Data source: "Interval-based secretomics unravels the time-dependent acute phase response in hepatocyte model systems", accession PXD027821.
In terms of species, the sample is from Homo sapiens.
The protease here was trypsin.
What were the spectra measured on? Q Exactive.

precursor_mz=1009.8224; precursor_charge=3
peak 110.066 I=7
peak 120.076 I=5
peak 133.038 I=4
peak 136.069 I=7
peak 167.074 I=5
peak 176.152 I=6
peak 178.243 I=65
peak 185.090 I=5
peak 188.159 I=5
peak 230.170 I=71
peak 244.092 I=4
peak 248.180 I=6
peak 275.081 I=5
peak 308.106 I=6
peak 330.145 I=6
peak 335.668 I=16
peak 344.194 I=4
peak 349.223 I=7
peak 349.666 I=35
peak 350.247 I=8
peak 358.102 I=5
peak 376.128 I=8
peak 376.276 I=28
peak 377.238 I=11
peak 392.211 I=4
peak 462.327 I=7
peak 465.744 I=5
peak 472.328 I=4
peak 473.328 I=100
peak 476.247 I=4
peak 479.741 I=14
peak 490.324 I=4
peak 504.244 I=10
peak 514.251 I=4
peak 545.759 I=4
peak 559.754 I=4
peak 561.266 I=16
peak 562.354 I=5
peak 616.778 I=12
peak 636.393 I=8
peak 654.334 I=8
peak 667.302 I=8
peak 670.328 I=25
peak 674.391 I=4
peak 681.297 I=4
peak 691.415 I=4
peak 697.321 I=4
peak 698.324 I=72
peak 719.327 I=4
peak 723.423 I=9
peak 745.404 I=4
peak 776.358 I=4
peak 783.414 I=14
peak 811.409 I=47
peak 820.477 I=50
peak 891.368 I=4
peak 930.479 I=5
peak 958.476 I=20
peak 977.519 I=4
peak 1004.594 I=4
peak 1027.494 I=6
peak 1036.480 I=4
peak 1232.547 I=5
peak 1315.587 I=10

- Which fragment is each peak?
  [(473.328, "y2"), (698.324, "b4"), (230.170, "cleaved tag"), (820.477, "y5"), (811.409, "b5"), (349.666, "b4 2+"), (376.276, "y1"), (670.328, "a4"), (958.476, "b6"), (561.266, "b3"), (479.741, "b6 2+"), (783.414, "a5"), (616.778, "b8 2+"), (1315.587, "b9-H2O"), (504.244, "b2"), (723.423, "y4"), (636.393, "y3"), (376.128, "int C(cam)NT"), (667.302, "b9 2+"), (308.106, "int FC(cam)"), (930.479, "a6"), (275.081, "int C(cam)N"), (185.090, "int PS"), (1232.547, "b8"), (244.092, "int NE"), (476.247, "a2"), (1004.594, "y7"), (891.368, "b13 2+"), (681.297, "b4-NH3"), (559.754, "b7 2+")]

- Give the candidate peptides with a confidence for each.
  (tmt)-NC(cam)GHIFC(cam)NTC(cam)SSNELALPSYPK(tmt)
Assignment confidence: 0.99

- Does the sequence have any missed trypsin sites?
  Missed sites: 0.

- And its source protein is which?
  RUN and FYVE domain-containing protein 1 (RUFY1, Q96T51), residues 666 to 687.

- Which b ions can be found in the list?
  b2, b3, b4, b5, b6, b7, b8, b9 and b13.